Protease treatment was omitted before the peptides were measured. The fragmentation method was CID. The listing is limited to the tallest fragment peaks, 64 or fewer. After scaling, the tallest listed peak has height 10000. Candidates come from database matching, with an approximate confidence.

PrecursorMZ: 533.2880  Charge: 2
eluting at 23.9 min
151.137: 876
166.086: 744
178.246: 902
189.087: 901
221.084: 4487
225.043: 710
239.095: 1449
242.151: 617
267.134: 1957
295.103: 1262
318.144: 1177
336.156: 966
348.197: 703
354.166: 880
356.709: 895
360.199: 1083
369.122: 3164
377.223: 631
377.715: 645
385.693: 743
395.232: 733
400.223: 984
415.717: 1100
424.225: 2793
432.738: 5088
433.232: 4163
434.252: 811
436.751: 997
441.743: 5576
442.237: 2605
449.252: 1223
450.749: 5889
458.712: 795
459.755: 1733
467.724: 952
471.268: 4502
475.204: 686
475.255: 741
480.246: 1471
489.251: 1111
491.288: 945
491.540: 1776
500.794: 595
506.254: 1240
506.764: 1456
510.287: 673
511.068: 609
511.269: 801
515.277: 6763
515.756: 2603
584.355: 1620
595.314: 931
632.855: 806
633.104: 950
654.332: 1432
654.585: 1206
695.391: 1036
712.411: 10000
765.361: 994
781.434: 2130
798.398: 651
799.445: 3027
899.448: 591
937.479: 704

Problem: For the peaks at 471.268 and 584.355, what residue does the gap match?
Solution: The separation is 113.087, consistent with leucine or isoleucine (L/I) at residue mass 113.084.

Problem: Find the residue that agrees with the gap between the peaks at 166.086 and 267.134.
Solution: For a gap of 101.048, the match is threonine (T), with residue mass 101.048.

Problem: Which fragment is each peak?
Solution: 712.411: b6+, 450.749: b8++, 441.743: b8-H2O++, 471.268: b4+, 799.445: b7+, 442.237: b8-NH3++, 781.434: b7-H2O+, 267.134: y2+, 584.355: b5+, 695.391: b6-NH3+, 400.223: b7++, 336.156: y3-H2O+, 595.314: y5+, 189.087: int(ST), 356.709: b6++, 354.166: y3+, 166.086: y1+, 937.479: y8+, 348.197: b6-NH3++, 242.151: int(LQ)

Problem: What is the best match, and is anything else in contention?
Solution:
#1 KRADLQSTF, 99%

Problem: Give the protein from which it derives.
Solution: Protein MCM10 homolog (MCM10, Q7L590), residues 426 to 434.

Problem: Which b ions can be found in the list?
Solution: b4, b5, b6, b7 and b8.